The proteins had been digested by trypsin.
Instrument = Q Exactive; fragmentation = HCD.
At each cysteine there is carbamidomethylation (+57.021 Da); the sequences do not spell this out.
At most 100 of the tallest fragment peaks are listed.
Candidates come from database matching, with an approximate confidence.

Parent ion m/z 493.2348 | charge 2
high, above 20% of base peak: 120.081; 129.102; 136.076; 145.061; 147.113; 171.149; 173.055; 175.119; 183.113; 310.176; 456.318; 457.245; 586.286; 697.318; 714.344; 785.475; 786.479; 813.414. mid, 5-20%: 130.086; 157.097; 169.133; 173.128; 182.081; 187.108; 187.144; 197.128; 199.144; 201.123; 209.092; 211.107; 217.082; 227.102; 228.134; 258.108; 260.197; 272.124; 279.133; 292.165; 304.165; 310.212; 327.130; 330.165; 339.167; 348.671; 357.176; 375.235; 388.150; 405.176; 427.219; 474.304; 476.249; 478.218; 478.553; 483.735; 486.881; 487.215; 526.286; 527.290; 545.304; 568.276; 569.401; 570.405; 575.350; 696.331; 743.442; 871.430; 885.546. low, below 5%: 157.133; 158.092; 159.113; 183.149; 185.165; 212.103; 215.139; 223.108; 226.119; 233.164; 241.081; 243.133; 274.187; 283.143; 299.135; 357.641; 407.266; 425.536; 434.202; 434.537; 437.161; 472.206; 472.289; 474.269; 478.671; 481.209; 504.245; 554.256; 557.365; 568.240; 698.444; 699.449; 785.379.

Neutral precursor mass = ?
Subtract 1.00728 from the m/z and multiply the result by 2: 984.455 Da.

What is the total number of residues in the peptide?
The peptide is 7 residues long.

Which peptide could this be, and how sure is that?
(carb)-EVQEFYK
Certainty: high
Close rivals: nothing close

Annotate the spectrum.
  120.081 immonium F
  129.102 y1-H2O
  130.086 y1-NH3
  136.076 immonium Y
  145.061 a1
  147.113 y1
  173.055 b1
  272.124 b2
  292.165 y2-H2O
  310.176 y2
  339.167 internal-VQE-H2O
  348.671 y5-H2O^2
  357.176 internal-VQE
  405.176 internal-QEF
  457.245 y3
  504.245 internal-VQEF
  568.240 internal-QEFY
  568.276 y4-H2O
  586.286 y4
  696.331 y5-H2O
  697.318 y5-NH3
  714.344 y5
  813.414 y6

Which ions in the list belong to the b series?
b1 and b2.

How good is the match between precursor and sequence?
Calculated m/z: 493.2349; error: -0.2 ppm.